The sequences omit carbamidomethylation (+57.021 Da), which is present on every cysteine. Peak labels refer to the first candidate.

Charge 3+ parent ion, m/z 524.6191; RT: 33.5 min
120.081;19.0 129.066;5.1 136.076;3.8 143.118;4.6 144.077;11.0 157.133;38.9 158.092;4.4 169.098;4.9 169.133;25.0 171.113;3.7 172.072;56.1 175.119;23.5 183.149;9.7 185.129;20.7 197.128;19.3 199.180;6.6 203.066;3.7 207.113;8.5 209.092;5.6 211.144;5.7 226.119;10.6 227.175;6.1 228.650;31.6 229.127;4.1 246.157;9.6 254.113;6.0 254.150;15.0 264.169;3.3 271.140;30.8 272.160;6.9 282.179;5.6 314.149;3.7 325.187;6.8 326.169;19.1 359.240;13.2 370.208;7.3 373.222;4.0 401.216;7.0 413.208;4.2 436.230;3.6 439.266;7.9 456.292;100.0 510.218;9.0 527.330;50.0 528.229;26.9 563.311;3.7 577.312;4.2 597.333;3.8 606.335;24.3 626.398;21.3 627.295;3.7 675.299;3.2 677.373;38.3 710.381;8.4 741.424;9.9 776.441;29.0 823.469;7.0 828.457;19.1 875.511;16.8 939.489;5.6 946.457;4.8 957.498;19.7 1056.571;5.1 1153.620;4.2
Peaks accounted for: imm. F (120.081), internal-VA-CO (143.118), a2 (157.133), y1-NH3 (158.092), internal-AP (169.098), internal-PV-CO (169.133), internal-VA (171.113), y1 (175.119), internal-PI-CO (183.149), b2 (185.129), internal-PV (197.128), internal-SD (203.066), internal-PI (211.144), y4²⁺ (228.650), y2-NH3 (229.127), y2 (246.157), b3-H2O (254.150), y5²⁺ (264.169), b3 (272.160), internal-API (282.179), internal-PVE (326.169), y3 (359.240), b4-H2O (401.216), y4-NH3 (439.266), y4 (456.292), y5 (527.330), internal-PVESD (528.229), y11²⁺ (577.312), b6-H2O (597.333), y6 (626.398), internal-PVESDV (627.295), y7 (741.424), y8 (828.457), y9-H2O (939.489), b9 (946.457), y9 (957.498), y10 (1056.571), y11 (1153.620)
Peptide candidates: {"ALSFPVESDVAPIAR": "99%"}
Molecular formula: C71H114N18O22; Share of listed intensity explained: 65%; Backbone bonds with an ion: 13 of 14; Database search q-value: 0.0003; Source protein: Pregnancy zone protein (PZP, P20742); Protein positions: 521-535; Neutral mass: 1570.835 Da

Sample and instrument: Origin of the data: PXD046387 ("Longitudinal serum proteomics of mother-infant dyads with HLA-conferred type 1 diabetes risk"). The analysed material came from Homo sapiens. Cleaved with trypsin. Instrument: Q Exactive HF, HCD.